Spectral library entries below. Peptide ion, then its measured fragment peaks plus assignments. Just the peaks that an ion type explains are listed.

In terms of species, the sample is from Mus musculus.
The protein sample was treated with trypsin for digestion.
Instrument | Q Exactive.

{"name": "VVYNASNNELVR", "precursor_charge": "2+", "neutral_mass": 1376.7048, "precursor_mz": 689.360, "mz_array": [136.076, 171.149, 175.119, 199.144, 274.188, 278.114, 349.151, 387.276, 516.313, 630.354, 744.400, 814.407, 831.428, 902.466, 999.471, 1016.509, 1161.554, 1162.549, 1179.573], "intensity_array": [41, 61, 26, 34, 11, 42, 22, 35, 23, 55, 153, 37, 696, 656, 94, 665, 74, 196, 1000], "annotation": ["immonium Y", "a2", "y1", "b2", "y2", "int(YN)", "int(YNA)", "y3", "y4", "y5", "y6", "y7-NH3", "y7", "y8", "y9-NH3", "y9", "y10-H2O", "y10-NH3", "y10"]}
Estimated probability: 99%

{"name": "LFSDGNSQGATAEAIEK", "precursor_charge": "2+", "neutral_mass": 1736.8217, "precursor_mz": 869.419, "mz_array": [120.082, 233.165, 258.145, 261.160, 272.124, 276.156, 348.192, 373.173, 374.131, 389.240, 445.209, 460.277, 463.218, 520.244, 617.257, 634.286, 660.358, 721.323, 761.405, 832.442, 889.465, 1000.503, 1017.519, 1061.449, 1104.552, 1201.564, 1218.605, 1257.608, 1258.591, 1275.621, 1373.618, 1390.643, 1460.666, 1477.678], "intensity_array": [47, 143, 54, 64, 19, 59, 17, 39, 31, 66, 21, 190, 22, 17, 25, 23, 202, 34, 310, 223, 1000, 317, 238, 21, 554, 59, 209, 40, 111, 416, 97, 252, 280, 764], "annotation": ["immonium F", "a2", "y2-H2O", "b2", "int(AEA)", "y2", "b3", "int(ATAE)", "int(SDGN)", "y3", "b4-H2O", "y4", "b4", "b5", "b6-NH3", "b6", "y6", "b7", "y7", "y8", "y9", "y10-NH3", "y10", "b11-NH3", "y11", "y12-NH3", "y12", "y13-H2O", "y13-NH3", "y13", "y14-NH3", "y14", "y15-NH3", "y15"]}
Estimated probability: 99%

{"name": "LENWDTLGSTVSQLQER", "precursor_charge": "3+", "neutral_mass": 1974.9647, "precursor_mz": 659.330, "mz_array": [215.139, 243.134, 357.177, 432.221, 545.304, 656.332, 673.365, 741.315, 743.375, 759.334, 760.396, 842.439, 855.394, 859.464, 872.421, 912.413, 929.438, 960.509, 998.451, 1047.533, 1104.565], "intensity_array": [25, 23, 24, 69, 160, 78, 158, 62, 69, 114, 1000, 28, 64, 271, 40, 71, 46, 141, 46, 75, 262], "annotation": ["a2", "b2", "b3", "y3", "y4", "y5-NH3", "y5", "b6-H2O", "y6-NH3", "b6", "y6", "y7-NH3", "b7-NH3", "y7", "b7", "b8-NH3", "b8", "y8", "b9-H2O", "y9", "y10"]}
Estimated probability: 99%

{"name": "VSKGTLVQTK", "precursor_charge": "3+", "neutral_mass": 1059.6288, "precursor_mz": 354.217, "mz_array": [84.081, 86.096, 129.102, 130.087, 147.113, 216.133, 228.134, 230.150, 248.161, 254.149, 272.160, 358.208, 359.192, 371.229, 376.216, 400.256, 437.774, 442.266, 455.260, 472.280, 473.268, 475.288, 481.287, 558.363, 568.343, 586.354, 588.370, 689.418, 728.422, 746.440], "intensity_array": [178, 101, 393, 36, 48, 84, 61, 51, 159, 78, 27, 261, 420, 35, 164, 24, 33, 32, 134, 64, 31, 294, 95, 35, 173, 193, 89, 56, 333, 1000], "annotation": ["immonium K-NH3", "immonium L/I", "y1-H2O", "y1-NH3", "y1", "int(SK)", "b5-H2O++", "y2-H2O", "y2", "int(GTL-H2O)", "int(GTL)", "y3-H2O", "y3-NH3", "int(GTLV)", "y3", "int(KGTL)", "y8++", "int(TLVQ)", "b5-H2O", "y9-H2O++", "b5", "y4", "y9++", "a6", "b6-H2O", "b6", "y5", "y6", "y7-H2O", "y7"]}
Estimated probability: 99%

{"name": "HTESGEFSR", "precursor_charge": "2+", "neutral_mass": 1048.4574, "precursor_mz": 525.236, "mz_array": [110.071, 120.081, 175.119, 211.119, 231.097, 239.115, 245.124, 262.151, 409.218, 516.232, 538.265, 682.312, 811.358, 912.398], "intensity_array": [357, 18, 68, 34, 12, 125, 26, 39, 87, 632, 45, 587, 1000, 575], "annotation": ["immonium H", "immonium F", "y1", "a2", "int(TE)", "b2", "y2-NH3", "y2", "y3", "p-H2O++", "y4", "y6", "y7", "y8"]}
Estimated probability: 99%